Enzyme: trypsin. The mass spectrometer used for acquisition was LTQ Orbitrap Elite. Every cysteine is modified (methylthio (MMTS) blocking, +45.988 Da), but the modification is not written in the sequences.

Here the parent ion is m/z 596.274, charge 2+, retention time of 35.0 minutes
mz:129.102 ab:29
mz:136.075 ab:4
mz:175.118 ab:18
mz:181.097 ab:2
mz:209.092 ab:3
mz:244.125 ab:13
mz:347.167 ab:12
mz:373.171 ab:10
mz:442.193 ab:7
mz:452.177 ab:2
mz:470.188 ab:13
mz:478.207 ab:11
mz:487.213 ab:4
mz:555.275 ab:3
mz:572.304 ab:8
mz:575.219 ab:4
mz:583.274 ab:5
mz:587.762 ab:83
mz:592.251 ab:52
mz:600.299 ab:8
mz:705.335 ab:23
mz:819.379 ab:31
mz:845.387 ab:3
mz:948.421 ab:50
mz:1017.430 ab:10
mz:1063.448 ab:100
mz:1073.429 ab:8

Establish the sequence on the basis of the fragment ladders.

The precursor is at m/z 596.274, its charge is 2+, and its neutral mass is 1190.533 Da.

We read the y series from the C-terminus, starting from water plus a proton (19.018):
y1 175.118: +156.100 = R
y3 347.167: +172.049 = possibly D + G
y4 478.207: +131.040 = M
y5 592.251: +114.044 = N
y6 705.335: +113.084 = L/I
y7 819.379: +114.044 = N
y8 948.421: +129.042 = E
y9 1063.448: +115.027 = D
The gap from the last y ion to the whole peptide (MH+) is 128.09, which corresponds to K

b series, read from the N-terminus, starting from a proton (1.007):
b 373.171: +372.164 = a gap consistent with W + W
b 487.213: +114.042 = N
b 600.299: +113.086 = L/I
b 845.387: +245.088 = possibly M + N
b 1017.430: +172.043 = possibly D + G
Taking water and the last b ion from MH+ leaves 156.10 = R

These singly charged ions give only part of the sequence: KDENLNM<172.043>R. L stands for leucine or isoleucine, which have the same mass.

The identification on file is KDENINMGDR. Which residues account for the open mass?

The gap of 172.043 is GD, calculated 172.048.
Whole peptide: calculated 1190.535 Da, measured 1190.533.

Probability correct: 99%
Ions assigned: 175.118 = y1+ | 347.167 = y3+ | 373.171 = b3+ | 470.188 = b4-NH3+ | 478.207 = y4+ | 487.213 = b4+ | 572.304 = a5+ | 575.219 = y5-NH3+ | 583.274 = b5-NH3+ | 587.762 = p-NH3++ | 592.251 = y5+ | 600.299 = b5+ | 705.335 = y6+ | 819.379 = y7+ | 845.387 = b7+ | 948.421 = y8+ | 1017.430 = b9+ | 1063.448 = y9+